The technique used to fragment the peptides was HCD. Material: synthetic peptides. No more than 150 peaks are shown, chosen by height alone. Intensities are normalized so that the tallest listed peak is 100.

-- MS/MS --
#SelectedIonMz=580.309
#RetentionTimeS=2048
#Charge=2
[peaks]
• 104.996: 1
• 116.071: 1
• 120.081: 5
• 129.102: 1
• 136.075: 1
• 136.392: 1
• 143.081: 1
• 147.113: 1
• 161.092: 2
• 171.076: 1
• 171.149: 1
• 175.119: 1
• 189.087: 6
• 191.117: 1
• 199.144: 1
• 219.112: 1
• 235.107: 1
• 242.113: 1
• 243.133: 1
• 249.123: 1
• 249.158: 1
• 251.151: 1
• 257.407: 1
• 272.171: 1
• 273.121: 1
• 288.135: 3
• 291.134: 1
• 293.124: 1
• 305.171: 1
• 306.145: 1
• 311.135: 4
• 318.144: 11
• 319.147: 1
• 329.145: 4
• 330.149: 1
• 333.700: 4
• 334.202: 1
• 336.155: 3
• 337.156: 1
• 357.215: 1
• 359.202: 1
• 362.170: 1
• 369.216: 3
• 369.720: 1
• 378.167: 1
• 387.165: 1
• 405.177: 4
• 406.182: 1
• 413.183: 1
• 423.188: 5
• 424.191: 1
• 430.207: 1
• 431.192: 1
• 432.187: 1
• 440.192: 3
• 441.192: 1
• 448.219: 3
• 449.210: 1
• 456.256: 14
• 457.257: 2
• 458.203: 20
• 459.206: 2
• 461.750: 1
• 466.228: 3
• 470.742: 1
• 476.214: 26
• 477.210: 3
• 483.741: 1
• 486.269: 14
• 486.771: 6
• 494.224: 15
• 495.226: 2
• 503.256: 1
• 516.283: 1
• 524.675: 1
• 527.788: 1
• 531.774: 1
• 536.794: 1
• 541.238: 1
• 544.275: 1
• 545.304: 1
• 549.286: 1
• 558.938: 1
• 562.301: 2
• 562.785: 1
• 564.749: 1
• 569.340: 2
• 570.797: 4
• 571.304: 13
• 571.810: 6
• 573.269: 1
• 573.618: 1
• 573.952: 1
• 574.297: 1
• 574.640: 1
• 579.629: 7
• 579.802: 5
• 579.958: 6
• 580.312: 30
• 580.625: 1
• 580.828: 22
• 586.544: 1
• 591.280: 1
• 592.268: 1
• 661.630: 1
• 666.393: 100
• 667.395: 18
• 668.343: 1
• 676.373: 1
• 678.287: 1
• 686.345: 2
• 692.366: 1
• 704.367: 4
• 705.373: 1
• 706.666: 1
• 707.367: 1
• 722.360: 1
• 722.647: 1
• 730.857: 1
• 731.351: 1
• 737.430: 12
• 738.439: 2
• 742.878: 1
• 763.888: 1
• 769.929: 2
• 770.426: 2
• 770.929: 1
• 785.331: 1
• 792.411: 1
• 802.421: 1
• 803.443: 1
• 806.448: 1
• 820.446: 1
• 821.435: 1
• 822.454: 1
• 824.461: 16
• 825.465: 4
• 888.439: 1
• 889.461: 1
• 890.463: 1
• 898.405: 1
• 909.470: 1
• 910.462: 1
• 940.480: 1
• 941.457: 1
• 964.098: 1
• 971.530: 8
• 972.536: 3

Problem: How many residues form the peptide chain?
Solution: Length: 11 residues.

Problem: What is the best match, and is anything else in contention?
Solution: STFSAPLPSPR
Match confidence: 99%
Lower-ranked matches: none close

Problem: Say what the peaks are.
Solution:
| m/z | ion |
|---|---|
| 666.393 | y6 |
| 580.312 | parent 2+ |
| 476.214 | b5-H2O |
| 667.395 | y6 13C |
| 824.461 | y8 |
| 494.224 | b5 |
| 486.269 | y9 2+ |
| 456.256 | y4 |
| 571.304 | parent-H2O 2+ |
| 737.430 | y7 |
| 318.144 | b3-H2O |
| 971.530 | y9 |
| 486.771 | y9 2+ 13C |
| 189.087 | b2 |
| 571.810 | parent-H2O 2+ 13C |
| 423.188 | b4 |
| 120.081 | Imm-F |
| 704.367 | b7 |
| 405.177 | b4-H2O |
| 825.465 | y8 13C |
| 333.700 | y6 2+ |
| 972.536 | y9 13C |
| 336.155 | b3 |
| 466.228 | a5 |
| 288.135 | internal FSA-H2O |
| 369.216 | y7 2+ |
| 495.226 | b5 13C |
| 738.439 | y7 13C |
| 161.092 | a2 |
| 457.257 | y4 13C |
| 569.340 | y5 |
| 686.345 | b7-H2O |
| 235.107 | internal FS |
| 272.171 | y2 |
| 319.147 | b3-H2O 13C |
| 306.145 | internal FSA |
| 705.373 | b7 13C |
| 591.280 | b6 |
| 806.448 | y8-H2O |
| 424.191 | b4 13C |
| 888.439 | b9 |
| 369.720 | y7 2+ 13C |
| 359.202 | y3 |
| 536.794 | y10 2+ |
| 334.202 | y6 2+ 13C |
| 573.269 | b6-H2O |
| 337.156 | b3 13C |
| 527.788 | y10-H2O 2+ |
| 406.182 | b4-H2O 13C |
| 171.076 | b2-H2O |
| 249.123 | internal TF |
| 175.119 | y1 |

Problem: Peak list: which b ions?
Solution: b2, b3, b4, b5, b6, b7 and b9.